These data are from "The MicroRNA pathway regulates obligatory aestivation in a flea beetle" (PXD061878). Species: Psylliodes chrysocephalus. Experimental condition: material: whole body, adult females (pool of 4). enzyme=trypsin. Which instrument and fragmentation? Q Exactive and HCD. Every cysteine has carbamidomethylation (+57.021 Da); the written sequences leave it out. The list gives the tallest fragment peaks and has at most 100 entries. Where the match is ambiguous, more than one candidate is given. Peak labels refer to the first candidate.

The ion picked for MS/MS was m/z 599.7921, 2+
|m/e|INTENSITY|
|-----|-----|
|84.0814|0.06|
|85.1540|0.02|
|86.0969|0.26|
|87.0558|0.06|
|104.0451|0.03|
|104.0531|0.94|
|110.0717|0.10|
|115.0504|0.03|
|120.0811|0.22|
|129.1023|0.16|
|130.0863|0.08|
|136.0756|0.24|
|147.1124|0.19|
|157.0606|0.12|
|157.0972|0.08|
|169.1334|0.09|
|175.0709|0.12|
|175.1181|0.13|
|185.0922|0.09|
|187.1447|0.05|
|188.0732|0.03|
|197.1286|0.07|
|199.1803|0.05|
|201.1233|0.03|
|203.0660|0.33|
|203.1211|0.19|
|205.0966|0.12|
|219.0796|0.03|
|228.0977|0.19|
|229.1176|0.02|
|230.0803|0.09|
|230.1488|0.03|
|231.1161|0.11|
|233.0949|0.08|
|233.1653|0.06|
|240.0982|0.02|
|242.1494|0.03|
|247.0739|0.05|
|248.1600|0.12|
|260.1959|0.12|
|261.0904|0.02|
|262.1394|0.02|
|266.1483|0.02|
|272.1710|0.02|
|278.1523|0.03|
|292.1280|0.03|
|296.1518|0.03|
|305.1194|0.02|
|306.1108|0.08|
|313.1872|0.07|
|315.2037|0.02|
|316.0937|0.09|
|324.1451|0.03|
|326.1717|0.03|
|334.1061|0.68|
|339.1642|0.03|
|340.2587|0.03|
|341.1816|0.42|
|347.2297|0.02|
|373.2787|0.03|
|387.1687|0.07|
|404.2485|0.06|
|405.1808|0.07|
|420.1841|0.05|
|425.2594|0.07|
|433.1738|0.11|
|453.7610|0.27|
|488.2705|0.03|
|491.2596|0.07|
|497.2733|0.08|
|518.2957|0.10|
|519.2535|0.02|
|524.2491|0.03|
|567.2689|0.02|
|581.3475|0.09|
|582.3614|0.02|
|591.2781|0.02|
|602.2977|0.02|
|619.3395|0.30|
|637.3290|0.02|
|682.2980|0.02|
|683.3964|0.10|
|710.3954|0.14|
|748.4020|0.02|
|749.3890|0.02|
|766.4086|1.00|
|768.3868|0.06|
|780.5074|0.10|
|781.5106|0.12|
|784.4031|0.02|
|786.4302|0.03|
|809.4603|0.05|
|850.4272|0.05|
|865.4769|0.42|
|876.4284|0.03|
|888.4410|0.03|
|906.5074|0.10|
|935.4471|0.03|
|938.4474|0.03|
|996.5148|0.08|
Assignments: y1 = 147.11; y2 = 248.16; y3 = 347.23; y4 = 404.25; y5 = 518.30; y6 = 619.34; y7 = 766.41; y8 = 865.48; y9 = 996.51; b2 = 203.07; b3 = 334.11; b4 = 433.17; y1-H2O = 129.10; y1-NH3 = 130.09; y2-H2O = 230.15; y7-H2O = 748.40; b3-H2O = 316.09; a2 = 175.07; a3 = 306.11; a4 = 405.18; p-NH3 2+ = 591.28; internal GV = 157.10; internal VT = 201.12; internal MV-CO = 203.12; internal DM-CO = 219.08; internal MV = 231.12; internal DM = 247.07; internal FTNG = 420.18; imm. K-NH3 = 84.08; imm. N = 87.06; imm. M = 104.05; imm. F = 120.08
Sequence: SDMVFTNGVTK - 99%
Modified residues: none
Molecular formula: C51H83N13O18S
Error: -0.3 ppm
Matched intensity: 56%
Backbone bonds with an ion: 9 of 10
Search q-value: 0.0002
Source protein: Carboxylic ester hydrolase (PSYICH_LOCUS13449, A0A9P0GKW7)
Organism: Psylliodes chrysocephalus
Observed mass: 1197.570 Da
Order not fixed by the main ion series: S1-D2